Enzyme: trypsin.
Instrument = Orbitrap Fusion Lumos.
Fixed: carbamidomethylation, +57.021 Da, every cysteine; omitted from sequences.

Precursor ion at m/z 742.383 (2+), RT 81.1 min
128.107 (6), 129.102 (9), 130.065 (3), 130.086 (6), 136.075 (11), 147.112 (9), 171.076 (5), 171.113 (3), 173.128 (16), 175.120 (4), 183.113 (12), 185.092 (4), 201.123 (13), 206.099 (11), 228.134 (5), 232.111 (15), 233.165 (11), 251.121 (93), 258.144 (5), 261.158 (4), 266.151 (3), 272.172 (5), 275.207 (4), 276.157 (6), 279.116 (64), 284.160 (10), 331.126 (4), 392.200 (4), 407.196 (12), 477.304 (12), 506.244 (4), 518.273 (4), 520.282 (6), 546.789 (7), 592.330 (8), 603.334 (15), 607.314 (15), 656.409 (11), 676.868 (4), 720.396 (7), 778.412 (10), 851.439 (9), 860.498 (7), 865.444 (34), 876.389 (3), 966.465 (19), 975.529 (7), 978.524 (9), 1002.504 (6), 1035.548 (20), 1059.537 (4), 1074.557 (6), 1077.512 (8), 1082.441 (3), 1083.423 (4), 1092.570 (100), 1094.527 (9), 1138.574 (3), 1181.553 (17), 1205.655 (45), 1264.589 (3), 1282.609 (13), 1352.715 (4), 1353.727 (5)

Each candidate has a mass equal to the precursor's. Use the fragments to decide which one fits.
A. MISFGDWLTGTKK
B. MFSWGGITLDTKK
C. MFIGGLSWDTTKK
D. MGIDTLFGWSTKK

C

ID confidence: almost certain, 99%
Explained peaks: 129.102 is y1-H2O | 130.086 is y1-NH3 | 147.112 is y1 | 171.113 is int(IG) | 173.128 is int(LS-CO) | 183.113 is int(LS-H2O) | 201.123 is int(LS) | 228.134 is int(IGG) | 233.165 is int(FI-CO) | 251.121 is a2 | 258.144 is int(GLS) | 261.158 is int(FI) | 275.207 is y2 | 279.116 is b2 | 392.200 is b3 | 477.304 is y4 | 506.244 is b5 | 518.273 is y9 2+ | 546.789 is y10 2+ | 592.330 is y5 | 603.334 is y11 2+ | 676.868 is y12 2+ | 778.412 is y6 | 865.444 is y7 | 978.524 is y8 | 1035.548 is y9 | 1074.557 is y10-H2O | 1092.570 is y10 | 1205.655 is y11 | 1352.715 is y12 | 1353.727 is y12 isotope